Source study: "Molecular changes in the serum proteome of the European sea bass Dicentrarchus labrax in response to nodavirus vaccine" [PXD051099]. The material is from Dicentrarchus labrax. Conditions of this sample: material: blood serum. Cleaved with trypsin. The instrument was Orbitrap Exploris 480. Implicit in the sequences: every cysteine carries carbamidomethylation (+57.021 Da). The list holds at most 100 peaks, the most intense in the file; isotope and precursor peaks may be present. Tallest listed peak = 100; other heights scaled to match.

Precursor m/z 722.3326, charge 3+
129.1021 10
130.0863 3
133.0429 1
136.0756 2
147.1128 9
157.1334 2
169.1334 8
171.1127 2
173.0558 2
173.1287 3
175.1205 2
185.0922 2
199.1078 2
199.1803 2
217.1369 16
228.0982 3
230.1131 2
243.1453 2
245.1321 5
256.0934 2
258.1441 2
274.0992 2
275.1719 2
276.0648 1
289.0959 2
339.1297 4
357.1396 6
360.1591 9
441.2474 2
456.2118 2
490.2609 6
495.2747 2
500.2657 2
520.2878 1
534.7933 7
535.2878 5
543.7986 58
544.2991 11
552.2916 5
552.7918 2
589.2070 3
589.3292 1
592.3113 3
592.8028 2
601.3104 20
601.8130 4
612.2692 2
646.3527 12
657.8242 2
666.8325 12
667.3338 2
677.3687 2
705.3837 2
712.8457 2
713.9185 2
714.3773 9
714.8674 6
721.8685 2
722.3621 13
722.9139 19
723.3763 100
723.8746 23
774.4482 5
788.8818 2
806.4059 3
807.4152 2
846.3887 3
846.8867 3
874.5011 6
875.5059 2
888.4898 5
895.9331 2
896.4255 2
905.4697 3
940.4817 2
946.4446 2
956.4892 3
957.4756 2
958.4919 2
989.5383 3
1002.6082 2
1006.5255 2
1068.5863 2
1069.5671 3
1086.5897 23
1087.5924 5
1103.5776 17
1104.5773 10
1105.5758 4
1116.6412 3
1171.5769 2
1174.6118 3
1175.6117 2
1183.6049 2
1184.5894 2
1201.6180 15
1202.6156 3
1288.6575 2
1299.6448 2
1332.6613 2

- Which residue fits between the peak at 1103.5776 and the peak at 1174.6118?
  It works out to 71.0342, which fits alanine (A) (residue mass 71.0371).

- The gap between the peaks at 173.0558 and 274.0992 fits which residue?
  Gap of 101.0434 observed, consistent with residue mass 101.0477 for threonine (T).

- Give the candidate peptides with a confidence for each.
  DGTTVDCQNAPTVEECLKK (prob. 99%)

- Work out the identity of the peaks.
  129.10 (y1-H2O+) | 130.09 (y1-NH3+) | 133.04 (immonium C(cam)) | 147.11 (y1+) | 173.06 (b2+) | 256.09 (b3-H2O+) | 274.10 (b3+) | 357.14 (b4-H2O+) | 456.21 (b5-H2O+) | 552.29 (y9++) | 552.79 (y9++ M+1) | 677.37 (y5+) | 788.88 (y13++) | 806.41 (y6+) | 807.42 (y6+ M+1) | 846.39 (y14++) | 846.89 (y14++ M+1) | 895.93 (y15++) | 905.47 (y7+) | 946.44 (y16++) | 1006.53 (y8+) | 1103.58 (y9+) | 1104.58 (y9+ M+1) | 1105.58 (y9+ M+2) | 1174.61 (y10+) | 1175.61 (y10+ M+1) | 1288.66 (y11+)

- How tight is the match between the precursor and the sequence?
  -0.8 ppm, based on a calculated m/z of 722.3332.

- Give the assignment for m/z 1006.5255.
  The m/z 1006.5255 peak is y8+, meaning the last 8 residues (TVEECLKK), charge 1+.

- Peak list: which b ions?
  b2 and b3.

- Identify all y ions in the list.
  y1, y5, y6, y7, y8, y9, y10, y11, y13, y14, y15 and y16.